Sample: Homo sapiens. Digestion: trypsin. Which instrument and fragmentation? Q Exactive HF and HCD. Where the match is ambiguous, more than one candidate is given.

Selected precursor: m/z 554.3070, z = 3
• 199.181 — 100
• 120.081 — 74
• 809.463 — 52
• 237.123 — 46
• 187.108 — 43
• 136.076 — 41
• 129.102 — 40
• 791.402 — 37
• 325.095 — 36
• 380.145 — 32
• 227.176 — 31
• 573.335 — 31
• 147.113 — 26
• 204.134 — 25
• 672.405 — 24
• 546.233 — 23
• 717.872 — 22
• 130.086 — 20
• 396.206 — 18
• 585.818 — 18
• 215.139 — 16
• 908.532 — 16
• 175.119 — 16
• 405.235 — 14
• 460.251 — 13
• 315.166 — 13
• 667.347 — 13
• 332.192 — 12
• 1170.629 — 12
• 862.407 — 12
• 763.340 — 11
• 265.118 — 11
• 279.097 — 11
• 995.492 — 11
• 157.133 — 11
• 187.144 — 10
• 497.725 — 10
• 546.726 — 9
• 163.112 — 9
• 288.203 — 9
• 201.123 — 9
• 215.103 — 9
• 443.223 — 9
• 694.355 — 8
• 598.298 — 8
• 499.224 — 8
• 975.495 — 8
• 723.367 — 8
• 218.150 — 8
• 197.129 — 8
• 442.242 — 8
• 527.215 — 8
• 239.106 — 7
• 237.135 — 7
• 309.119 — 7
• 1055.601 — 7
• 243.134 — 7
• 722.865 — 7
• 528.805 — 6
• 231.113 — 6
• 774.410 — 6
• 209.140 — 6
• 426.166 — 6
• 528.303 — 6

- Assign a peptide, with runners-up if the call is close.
  ILTYDFVHVIQQGK
Estimated probability: 0.99
Also possible: none in contention

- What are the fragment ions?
  147.11 y1, 204.13 y2, 332.19 y3, 460.25 y4, 573.34 y5, 672.41 y6, 809.46 y7, 405.24 y7++, 908.53 y8, 1055.60 y9, 528.30 y9++, 1170.63 y10, 585.82 y10++, 667.35 y11++, 717.87 y12++, 774.41 y13++, 227.18 b2, 129.10 y1-H2O, 130.09 y1-NH3, 187.11 y2-NH3, 315.17 y3-NH3, 442.24 y4-H2O, 443.22 y4-NH3, 199.18 a2, 187.14 int LT-CO, 197.13 int LT-H2O, 209.14 int VH-CO, 215.14 int LT, 237.12 int TY-CO, 237.14 int VH, 265.12 int TY, 279.10 int YD, 380.15 int TYD, 426.17 int YDF, 527.22 int TYDF, 120.08 imm(F), 136.08 imm(Y), 528.81 y9++ M+1

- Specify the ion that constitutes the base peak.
  Ion: a2. m/z: 199.181. Corresponds to the first 2 residues (IL), charge 1+, minus CO.

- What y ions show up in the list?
  y1, y2, y3, y4, y5, y6, y7, y8, y9, y10, y11, y12 and y13.

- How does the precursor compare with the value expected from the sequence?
  Theoretical m/z 554.3068; mass error +0.4 ppm.

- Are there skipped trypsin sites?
  No missed sites.